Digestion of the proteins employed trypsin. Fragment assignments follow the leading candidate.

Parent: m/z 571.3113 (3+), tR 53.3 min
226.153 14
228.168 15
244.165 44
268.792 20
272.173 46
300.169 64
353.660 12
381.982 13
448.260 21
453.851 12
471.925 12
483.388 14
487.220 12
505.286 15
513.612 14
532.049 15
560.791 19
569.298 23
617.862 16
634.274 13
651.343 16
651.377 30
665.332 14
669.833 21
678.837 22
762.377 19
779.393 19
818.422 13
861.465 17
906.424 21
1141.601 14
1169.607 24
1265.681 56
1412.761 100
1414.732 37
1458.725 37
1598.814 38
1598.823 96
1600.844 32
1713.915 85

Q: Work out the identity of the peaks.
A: 226.153 y2-H2O, 244.165 y2, 272.173 a2, 300.169 b2, 560.791 y9-NH3(2+), 569.298 y9(2+), 651.377 y5, 669.833 b10-NH3(2+), 818.422 b6, 1265.681 y10, 1412.761 y11, 1598.823 y12

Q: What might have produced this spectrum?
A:
1. LWFKQDDKFFLPK, confident

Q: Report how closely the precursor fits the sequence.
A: Compared with the calculated m/z (571.3117), the error amounts to -0.8 ppm.

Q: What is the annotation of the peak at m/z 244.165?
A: What appears at m/z 244.165 is y2, namely the last 2 residues (PK), charge 1+.

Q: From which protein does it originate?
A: Insulin-degrading enzyme (IDE, P14735), residues 559 to 571.

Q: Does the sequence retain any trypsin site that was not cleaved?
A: The chain stayed uncut after K4 and K8, which makes 2.